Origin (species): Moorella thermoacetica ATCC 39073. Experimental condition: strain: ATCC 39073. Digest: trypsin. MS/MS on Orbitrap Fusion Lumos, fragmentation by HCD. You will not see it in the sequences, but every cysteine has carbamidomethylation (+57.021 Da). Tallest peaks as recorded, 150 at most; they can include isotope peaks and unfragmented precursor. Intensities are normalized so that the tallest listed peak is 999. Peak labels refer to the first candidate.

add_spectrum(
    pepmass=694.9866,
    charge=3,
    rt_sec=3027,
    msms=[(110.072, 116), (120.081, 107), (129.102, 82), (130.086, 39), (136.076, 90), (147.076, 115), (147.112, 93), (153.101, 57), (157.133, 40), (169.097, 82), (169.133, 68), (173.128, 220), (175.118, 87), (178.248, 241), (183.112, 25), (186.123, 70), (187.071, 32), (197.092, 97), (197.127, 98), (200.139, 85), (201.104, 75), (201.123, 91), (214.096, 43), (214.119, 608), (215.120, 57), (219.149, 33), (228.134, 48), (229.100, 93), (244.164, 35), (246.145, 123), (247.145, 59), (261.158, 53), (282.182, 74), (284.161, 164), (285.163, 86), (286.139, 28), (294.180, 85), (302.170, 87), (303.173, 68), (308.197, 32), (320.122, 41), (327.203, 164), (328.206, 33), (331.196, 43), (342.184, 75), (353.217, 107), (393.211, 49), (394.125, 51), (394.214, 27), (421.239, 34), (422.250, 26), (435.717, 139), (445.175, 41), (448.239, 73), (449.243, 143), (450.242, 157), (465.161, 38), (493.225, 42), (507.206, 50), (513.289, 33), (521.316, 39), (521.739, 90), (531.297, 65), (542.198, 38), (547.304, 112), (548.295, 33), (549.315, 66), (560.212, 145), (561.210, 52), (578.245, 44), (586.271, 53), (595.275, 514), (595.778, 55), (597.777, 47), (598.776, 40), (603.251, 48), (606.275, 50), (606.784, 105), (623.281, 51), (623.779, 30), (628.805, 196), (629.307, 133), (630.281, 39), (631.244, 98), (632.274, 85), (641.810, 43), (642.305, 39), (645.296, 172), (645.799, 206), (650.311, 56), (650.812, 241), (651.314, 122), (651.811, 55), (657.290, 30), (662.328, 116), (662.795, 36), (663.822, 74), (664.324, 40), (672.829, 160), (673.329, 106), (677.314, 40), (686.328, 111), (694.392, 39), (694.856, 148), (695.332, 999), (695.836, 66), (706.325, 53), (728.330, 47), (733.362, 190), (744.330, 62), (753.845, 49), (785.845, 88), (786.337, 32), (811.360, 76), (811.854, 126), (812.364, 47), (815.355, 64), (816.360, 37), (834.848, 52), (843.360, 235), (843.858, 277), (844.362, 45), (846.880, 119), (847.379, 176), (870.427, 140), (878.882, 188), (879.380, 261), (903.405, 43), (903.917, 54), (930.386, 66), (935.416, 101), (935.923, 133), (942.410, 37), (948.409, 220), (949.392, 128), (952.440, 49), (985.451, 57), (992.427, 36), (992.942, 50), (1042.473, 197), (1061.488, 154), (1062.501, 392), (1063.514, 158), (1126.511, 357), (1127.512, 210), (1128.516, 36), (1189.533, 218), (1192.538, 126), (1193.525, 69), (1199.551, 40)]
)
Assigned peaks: 110.072: Imm-H, 120.081: Imm-F, 129.102: y1-H2O, 130.086: y1-NH3, 136.076: Imm-Y, 147.112: y1, 183.112: y3++, 186.123: a2, 197.092: b2-NH3, 214.119: b2, 215.120: b2 isotope, 294.180: y2, 327.203: b3, 328.206: b3 isotope, 623.281: y5-H2O, 728.330: y6, 753.845: y14-CH4SO++, 785.845: y14++, 811.360: y15-CH4SO++, 815.355: y7, 816.360: y7 isotope, 834.848: y15-NH3++, 843.360: y15++, 843.858: y15++ isotope, 844.362: y15++ 2nd isotope, 846.880: y16-CH4SO++, 847.379: y16-CH4SO++ isotope, 878.882: y16++, 879.380: y16++ isotope, 930.386: y8, 935.416: y17++, 935.923: y17++ isotope, 992.427: y18++, 1126.511: y10, 1127.512: y10 isotope, 1128.516: y10 2nd isotope
Peptide: VNLADGSYHPVDSSEM(ox)AFK 99%
Modified residues: oxidation on M16
Theoretical neutral mass: 2081.9364 Da
Matched intensity: 28%
Bonds covered: 12 of 18
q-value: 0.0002
Stretches of unproven order: G6-H9, P10-V11, S14-M16